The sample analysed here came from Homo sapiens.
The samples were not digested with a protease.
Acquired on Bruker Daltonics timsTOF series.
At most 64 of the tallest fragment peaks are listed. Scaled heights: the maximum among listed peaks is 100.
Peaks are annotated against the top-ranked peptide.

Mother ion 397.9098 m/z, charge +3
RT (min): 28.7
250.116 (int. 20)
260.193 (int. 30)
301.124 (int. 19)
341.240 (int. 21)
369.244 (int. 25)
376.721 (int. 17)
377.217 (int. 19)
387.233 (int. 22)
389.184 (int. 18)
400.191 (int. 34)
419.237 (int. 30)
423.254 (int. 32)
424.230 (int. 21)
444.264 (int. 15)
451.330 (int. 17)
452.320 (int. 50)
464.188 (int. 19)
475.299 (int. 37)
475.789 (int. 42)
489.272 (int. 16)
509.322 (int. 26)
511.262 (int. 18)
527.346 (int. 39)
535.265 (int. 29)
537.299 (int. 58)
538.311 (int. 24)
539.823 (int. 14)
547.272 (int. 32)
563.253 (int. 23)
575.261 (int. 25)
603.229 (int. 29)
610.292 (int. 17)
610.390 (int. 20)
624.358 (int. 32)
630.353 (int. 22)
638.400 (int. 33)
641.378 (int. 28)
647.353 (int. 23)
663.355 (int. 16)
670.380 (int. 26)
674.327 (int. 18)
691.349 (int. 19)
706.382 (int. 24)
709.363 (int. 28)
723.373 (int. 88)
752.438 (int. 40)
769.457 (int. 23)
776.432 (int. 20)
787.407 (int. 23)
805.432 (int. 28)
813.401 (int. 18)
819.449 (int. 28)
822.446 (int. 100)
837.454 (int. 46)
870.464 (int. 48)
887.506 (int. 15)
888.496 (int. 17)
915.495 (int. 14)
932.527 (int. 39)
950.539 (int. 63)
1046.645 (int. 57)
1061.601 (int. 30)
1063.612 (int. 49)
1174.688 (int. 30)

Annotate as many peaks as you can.
y2 260.193
internal WN 301.124
b6-NH3 2+ 376.721
internal VWN 400.191
y3 423.254
b4-H2O 451.330
b4-NH3 452.320
internal WNY 464.188
y4 537.299
y4 M+1 538.311
internal VWNY 563.253
b5-NH3 638.400
y5 723.373
b6-NH3 752.438
b6 769.457
y6-NH3 805.432
y6 822.446
b7-NH3 915.495
b7 932.527
y7 950.539
y8 1063.612

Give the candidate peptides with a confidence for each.
KIKVWNYKL
Assignment confidence: very strong

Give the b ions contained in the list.
b6 and b7.